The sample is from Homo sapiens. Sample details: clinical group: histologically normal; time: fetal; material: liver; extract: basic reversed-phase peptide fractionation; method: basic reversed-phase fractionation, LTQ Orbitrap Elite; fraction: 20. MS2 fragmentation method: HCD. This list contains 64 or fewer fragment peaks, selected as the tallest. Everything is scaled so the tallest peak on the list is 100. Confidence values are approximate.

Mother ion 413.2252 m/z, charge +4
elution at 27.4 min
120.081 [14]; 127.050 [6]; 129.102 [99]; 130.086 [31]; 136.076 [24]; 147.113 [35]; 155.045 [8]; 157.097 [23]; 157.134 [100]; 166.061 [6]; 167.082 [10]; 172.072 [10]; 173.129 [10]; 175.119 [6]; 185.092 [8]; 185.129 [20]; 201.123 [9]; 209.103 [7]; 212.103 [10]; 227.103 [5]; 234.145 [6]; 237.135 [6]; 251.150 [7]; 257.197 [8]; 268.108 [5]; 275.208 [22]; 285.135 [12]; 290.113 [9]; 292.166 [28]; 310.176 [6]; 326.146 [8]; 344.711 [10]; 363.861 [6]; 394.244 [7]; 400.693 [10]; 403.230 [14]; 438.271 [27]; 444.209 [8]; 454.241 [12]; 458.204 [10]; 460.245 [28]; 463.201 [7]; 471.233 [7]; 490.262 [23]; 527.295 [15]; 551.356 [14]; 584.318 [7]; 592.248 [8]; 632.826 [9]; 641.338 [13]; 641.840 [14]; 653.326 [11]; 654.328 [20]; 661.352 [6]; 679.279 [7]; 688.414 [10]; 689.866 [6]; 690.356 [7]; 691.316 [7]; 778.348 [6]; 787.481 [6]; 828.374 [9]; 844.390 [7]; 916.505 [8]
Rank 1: ALSPNNHEVHIYKK [99%]
PTMs: none
Theoretical neutral mass: 1648.8685 Da
Taxon: Homo sapiens
Matched peaks:
157.134: a2
129.102: y1-H2O
147.113: y1
130.086: y1-NH3
460.245: y11³⁺
292.166: int YK
438.271: y3
136.076: immonium Y
157.097: int SP-CO
275.208: y2
185.129: b2
527.295: y8²⁺
641.840: y10²⁺+i
551.356: y4
641.338: y10²⁺
173.129: int LS-CO
212.103: int PN
688.414: y5
344.711: y5²⁺
167.082: int SP-H2O
632.826: y10-NH3²⁺
201.123: int LS
592.248: int PNNHE
185.092: int SP
257.197: y2-H2O
326.146: int PNN
251.150: int HI
463.201: int PNNH
584.318: y9²⁺
691.316: int PNNHEV
394.244: y6²⁺
689.866: y11²⁺
787.481: y6
237.135: int VH